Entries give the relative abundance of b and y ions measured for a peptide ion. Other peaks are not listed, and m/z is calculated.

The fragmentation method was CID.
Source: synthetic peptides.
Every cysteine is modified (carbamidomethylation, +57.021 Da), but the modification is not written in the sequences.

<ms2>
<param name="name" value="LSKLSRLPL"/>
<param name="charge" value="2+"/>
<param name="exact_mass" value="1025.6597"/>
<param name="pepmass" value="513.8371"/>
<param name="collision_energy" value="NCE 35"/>
<x>201.123 229.155 329.218 342.239 343.221 399.763 413.779 442.302 448.290 457.295 498.340 529.334 585.372 685.436 698.456 798.520 826.551 895.572 913.583</x>
<height>30 260 110 60 40 70 999 310 589 689 170 30 709 110 759 460 90 40 50</height>
<label>"b2" "y2" "b3" "y3" "b6^2" "b7^2" "y7^2" "b4" "b8^2" "y8^2" "y4" "b5" "y5" "b6" "y6" "b7" "y7" "b8" "y8"</label>
</ms2>

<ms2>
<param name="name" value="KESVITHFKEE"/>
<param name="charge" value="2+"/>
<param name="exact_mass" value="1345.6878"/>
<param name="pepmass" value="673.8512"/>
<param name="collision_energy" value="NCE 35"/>
<x>258.145 277.103 345.177 395.690 398.222 405.198 444.245 452.232 471.756 501.766 535.803 545.282 552.266 557.329 600.325 609.804 658.377 689.325 790.373 795.436 903.457 942.504 1002.525 1070.599 1089.557 1218.600</x>
<height>180 80 60 80 140 300 180 80 260 80 599 420 420 320 999 460 500 360 839 559 440 619 60 380 519 340</height>
<label>"b2" "y2" "b3" "y6^2" "b7^2" "y3" "b4" "y7^2" "b8^2" "y8^2" "b9^2" "y9^2" "y4" "b5" "b10^2" "y10^2" "b6" "y5" "y6" "b7" "y7" "b8" "y8" "b9" "y9" "y10"</label>
</ms2>

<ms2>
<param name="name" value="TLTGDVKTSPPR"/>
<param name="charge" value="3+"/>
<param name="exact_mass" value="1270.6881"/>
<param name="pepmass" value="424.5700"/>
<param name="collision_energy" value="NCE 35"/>
<x>215.139 369.224 392.737 456.257 478.762 488.235 529.285 557.304</x>
<height>100 30 170 10 40 30 999 20</height>
<label>"b2" "y3" "y7^2" "y4" "y9^2" "b5" "y10^2" "y5"</label>
</ms2>

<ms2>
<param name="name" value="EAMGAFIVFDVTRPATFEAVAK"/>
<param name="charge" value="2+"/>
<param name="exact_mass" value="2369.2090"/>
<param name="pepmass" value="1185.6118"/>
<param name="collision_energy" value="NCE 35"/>
<x>388.255 389.149 460.186 517.298 607.254 645.364 664.366 702.878 719.363 720.339 765.414 767.890 776.412 803.408 819.407 825.946 836.451 853.932 882.488 927.466 933.504 956.022 966.475 991.541 991.988 1020.052 1027.506 1077.040 1081.502 1085.572 1089.605 1112.559 1121.090 1190.653 1281.618 1289.721 1404.748 1437.719 1534.772 1551.817 1605.809 1650.885 1706.857 1763.969 1853.925 1911.037 1982.075 1982.968</x>
<height>50 20 30 30 60 50 60 180 30 110 50 40 30 70 120 40 40 40 130 20 579 240 60 80 100 160 100 40 120 220 210 60 230 30 30 529 250 999 70 450 330 330 70 110 50 60 20 120</height>
<label>"y4" "b4" "b5" "y5" "b6" "y12^2" "y6" "y13^2" "b13^2" "b7" "y7" "b14^2" "y14^2" "b15^2" "b8" "y15^2" "y8" "b16^2" "y16^2" "b17^2" "y9" "y17^2" "b9" "y18^2" "b18^2" "y19^2" "b19^2" "b20^2" "b10" "y20^2" "y10" "b21^2" "y21^2" "y11" "b12" "y12" "y13" "b13" "b14" "y14" "b15" "y15" "b16" "y16" "b17" "y17" "y18" "b18"</label>
</ms2>

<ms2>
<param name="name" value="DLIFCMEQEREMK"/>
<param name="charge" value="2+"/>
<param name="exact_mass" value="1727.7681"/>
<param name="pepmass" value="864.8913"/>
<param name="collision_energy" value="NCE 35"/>
<x>278.153 342.202 407.196 475.224 489.271 540.744 563.297 620.760 649.301 661.797 692.340 694.294 726.318 750.836 780.342 791.839 807.378 820.398 909.384 949.441 1037.443 1080.481 1166.486 1240.512 1322.587 1387.580 1451.629 1500.664 1582.670</x>
<height>80 190 40 20 100 30 320 310 110 80 230 839 80 729 90 90 999 509 70 260 60 380 110 430 140 529 480 40 270</height>
<label>"y2" "b3" "y3" "y7^2" "b4" "y8^2" "y4" "y9^2" "b5" "b10^2" "y5" "y10^2" "b11^2" "y11^2" "b6" "b12^2" "y12^2" "y6" "b7" "y7" "b8" "y8" "b9" "y9" "b10" "y10" "b11" "y11" "b12"</label>
</ms2>

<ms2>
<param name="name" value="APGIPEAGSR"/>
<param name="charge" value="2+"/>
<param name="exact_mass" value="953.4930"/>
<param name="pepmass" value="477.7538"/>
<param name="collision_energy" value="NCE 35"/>
<x>169.097 226.119 308.656 339.203 390.210 442.235 616.305 786.410</x>
<height>10 40 50 410 20 120 999 60</height>
<label>"b2" "b3" "y6^2" "b4" "y4" "y9^2" "y6" "y8"</label>
</ms2>

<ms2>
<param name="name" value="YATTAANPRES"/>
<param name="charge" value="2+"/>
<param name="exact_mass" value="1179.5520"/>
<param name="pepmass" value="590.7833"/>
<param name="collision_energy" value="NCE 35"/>
<x>235.092 336.155 337.167 372.685 391.194 423.209 437.203 473.733 488.246 508.240 509.252 538.262 579.277 602.289 673.326 693.320 744.363 790.373 845.411 946.459 1017.496</x>
<height>110 90 20 10 40 30 40 430 649 240 80 380 120 539 999 150 380 10 260 270 20</height>
<label>"y2" "b3" "y6^2" "y7^2" "y3" "y8^2" "b4" "y9^2" "y4" "b5" "y10^2" "b10^2" "b6" "y5" "y6" "b7" "y7" "b8" "y8" "y9" "y10"</label>
</ms2>

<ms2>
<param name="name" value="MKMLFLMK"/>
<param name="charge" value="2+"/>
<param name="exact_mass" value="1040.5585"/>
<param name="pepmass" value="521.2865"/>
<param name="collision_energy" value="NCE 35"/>
<x>260.143 278.153 382.714 391.237 448.234 455.766 504.267 538.306 651.336 764.420 782.430 895.460 910.525</x>
<height>200 60 10 200 20 170 180 150 300 80 999 130 100</height>
<label>"b2" "y2" "b6^2" "y3" "b7^2" "y7^2" "b4" "y4" "b5" "b6" "y6" "b7" "y7"</label>
</ms2>

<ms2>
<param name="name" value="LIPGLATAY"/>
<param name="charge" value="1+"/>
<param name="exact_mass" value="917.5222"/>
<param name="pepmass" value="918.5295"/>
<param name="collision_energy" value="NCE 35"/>
<x>425.203 494.334 538.287 565.371 666.419 692.361 737.456</x>
<height>10 40 20 120 110 999 519</height>
<label>"y4" "b5" "y5" "b6" "b7" "y7" "b8"</label>
</ms2>

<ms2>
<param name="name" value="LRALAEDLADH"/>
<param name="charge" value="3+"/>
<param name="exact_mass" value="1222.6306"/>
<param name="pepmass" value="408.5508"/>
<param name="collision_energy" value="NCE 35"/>
<x>156.077 227.660 228.116 263.179 270.192 271.104 285.630 327.700 341.230 342.141 350.151 385.669 441.756 442.211 454.314 455.225 477.730 525.351 534.788 555.781 570.252 654.393 699.294 769.420 770.332</x>
<height>30 40 130 150 30 140 230 619 140 999 120 420 529 340 150 370 100 310 30 60 500 210 60 210 110</height>
<label>"y1" "b4^2" "y4^2" "b5^2" "b2" "y2" "y5^2" "b6^2" "b3" "y3" "y6^2" "y7^2" "b8^2" "y8^2" "b4" "y4" "y9^2" "b5" "b10^2" "y10^2" "y5" "b6" "y6" "b7" "y7"</label>
</ms2>

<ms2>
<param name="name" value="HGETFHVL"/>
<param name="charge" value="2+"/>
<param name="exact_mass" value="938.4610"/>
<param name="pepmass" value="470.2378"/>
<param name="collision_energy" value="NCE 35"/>
<x>195.088 231.170 324.130 355.156 368.229 373.198 404.690 572.246 709.305 745.388 802.409 808.374</x>
<height>10 50 10 999 20 20 779 80 190 10 50 20</height>
<label>"b2" "y2" "b3" "b6^2" "y3" "y6^2" "b7^2" "b5" "b6" "y6" "y7" "b7"</label>
</ms2>

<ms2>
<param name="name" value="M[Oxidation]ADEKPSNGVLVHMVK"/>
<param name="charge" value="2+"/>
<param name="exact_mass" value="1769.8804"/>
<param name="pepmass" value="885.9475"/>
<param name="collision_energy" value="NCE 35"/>
<x>334.107 377.222 463.149 514.281 591.244 613.349 654.876 697.840 719.398 726.433 763.361 776.911 812.895 825.502 996.566 1045.462 1083.598 1158.546 1180.651 1257.614 1308.746 1394.673 1437.788</x>
<height>55 74 185 204 111 92 111 240 240 74 204 166 500 19 37 37 37 19 999 111 74 55 37</height>
<label>"b3" "y3" "b4" "y4" "b5" "y5" "y12^2" "b13^2" "y13^2" "y6" "b14^2" "y14^2" "b15^2" "y7" "y9" "b10" "y10" "b11" "y11" "b12" "y12" "b13" "y13"</label>
</ms2>

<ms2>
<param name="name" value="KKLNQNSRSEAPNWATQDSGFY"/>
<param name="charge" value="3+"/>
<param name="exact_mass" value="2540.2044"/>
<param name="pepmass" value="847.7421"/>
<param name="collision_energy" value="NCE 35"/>
<x>329.150 386.171 407.233 473.203 485.283 588.230 593.320 612.383 628.839 677.365 716.289 726.426 734.387 813.458 817.336 827.426 862.945 864.884 888.373 913.469 965.422 969.559 977.498 1029.451 1035.012 1056.591 1074.453 1078.528 1086.473 1107.038 1180.573 1207.062 1256.671 1285.548 1356.585</x>
<height>84 14 56 42 28 42 127 14 281 56 99 113 310 56 183 689 605 14 84 394 28 56 493 14 605 28 56 366 42 999 563 42 14 141 28</height>
<label>"y2" "y3" "b7^2" "y4" "b8^2" "y5" "b10^2" "b5" "b11^2" "b12^2" "y6" "b6" "b13^2" "b7" "y7" "b14^2" "b15^2" "y15^2" "y8" "b16^2" "y17^2" "b8" "b17^2" "y18^2" "b18^2" "b9" "y9" "b19^2" "y19^2" "b20^2" "b21^2" "y21^2" "b11" "y11" "y12"</label>
</ms2>

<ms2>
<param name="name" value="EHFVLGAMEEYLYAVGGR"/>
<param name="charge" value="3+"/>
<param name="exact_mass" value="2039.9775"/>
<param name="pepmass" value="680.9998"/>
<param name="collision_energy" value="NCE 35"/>
<x>230.137 232.140 257.126 267.109 289.162 311.669 313.668 342.179 368.211 377.698 388.230 414.177 443.218 449.743 459.267 507.739 513.246 514.264 572.261 578.785 622.331 626.330 644.306 653.792 708.335 710.334 735.415 754.388 764.877 791.866 814.411 827.385 876.919 885.429 887.945 898.478 905.429 933.940 956.475 1014.471 1027.521 1143.514 1156.563 1306.577 1419.661</x>
<height>10 100 20 30 460 30 10 40 50 20 539 30 50 30 430 80 40 40 190 80 829 100 120 809 40 609 250 120 120 579 150 999 929 120 80 230 769 120 110 40 50 50 10 30 10</height>
<label>"y5^2" "y2" "b4^2" "b2" "y3" "y6^2" "b5^2" "b6^2" "y7^2" "b7^2" "y4" "b3" "b8^2" "y8^2" "y5" "b9^2" "b4" "y9^2" "b10^2" "y10^2" "y6" "b5" "y11^2" "b11^2" "y13^2" "b12^2" "y7" "b7" "y14^2" "b13^2" "y15^2" "b14^2" "b15^2" "b8" "y16^2" "y8" "b16^2" "b17^2" "y17^2" "b9" "y9" "b10" "y10" "b11" "b12"</label>
</ms2>